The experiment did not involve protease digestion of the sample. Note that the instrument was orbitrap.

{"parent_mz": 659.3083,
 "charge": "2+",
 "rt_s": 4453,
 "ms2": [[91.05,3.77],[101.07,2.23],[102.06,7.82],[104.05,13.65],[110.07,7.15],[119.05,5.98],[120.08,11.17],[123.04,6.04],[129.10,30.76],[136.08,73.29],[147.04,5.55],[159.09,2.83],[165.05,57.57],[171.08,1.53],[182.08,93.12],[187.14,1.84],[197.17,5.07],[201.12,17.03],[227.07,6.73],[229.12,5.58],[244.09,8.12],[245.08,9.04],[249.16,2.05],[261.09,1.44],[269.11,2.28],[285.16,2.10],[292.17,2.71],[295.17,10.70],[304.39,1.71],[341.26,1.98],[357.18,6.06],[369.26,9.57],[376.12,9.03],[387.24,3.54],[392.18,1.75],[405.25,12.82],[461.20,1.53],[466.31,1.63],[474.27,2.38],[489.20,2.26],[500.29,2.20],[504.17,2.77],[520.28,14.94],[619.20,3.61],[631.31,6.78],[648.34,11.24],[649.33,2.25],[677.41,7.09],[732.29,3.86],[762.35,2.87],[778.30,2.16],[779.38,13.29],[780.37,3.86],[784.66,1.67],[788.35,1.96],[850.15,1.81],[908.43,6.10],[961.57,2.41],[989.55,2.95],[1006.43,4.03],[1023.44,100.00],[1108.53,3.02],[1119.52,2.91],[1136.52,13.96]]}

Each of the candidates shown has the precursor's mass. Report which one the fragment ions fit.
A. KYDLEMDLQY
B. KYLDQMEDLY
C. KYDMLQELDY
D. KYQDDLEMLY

KYLDQMEDLY, candidate B. b and y ion matches: 6 for A, 10 for B, 6 for C and 5 for D.

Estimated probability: 0.99
Annotated peaks:
  101.07 immonium Q
  102.06 immonium E
  104.05 immonium M
  136.08 immonium Y
  182.08 y1
  201.12 LD-CO internal
  227.07 ED-H2O internal
  229.12 LD internal
  244.09 DQ internal
  245.08 ED internal
  261.09 ME internal
  292.17 b2
  295.17 y2
  357.18 LDQ internal
  376.12 MED internal
  387.24 b3-H2O
  392.18 y3-H2O
  405.25 b3
  489.20 MEDL internal
  520.28 b4
  631.31 b5-NH3
  648.34 b5
  762.35 b6-NH3
  779.38 b6
  908.43 b7
  1006.43 b8-NH3
  1023.44 b8
  1108.53 a9
  1119.52 b9-NH3
  1136.52 b9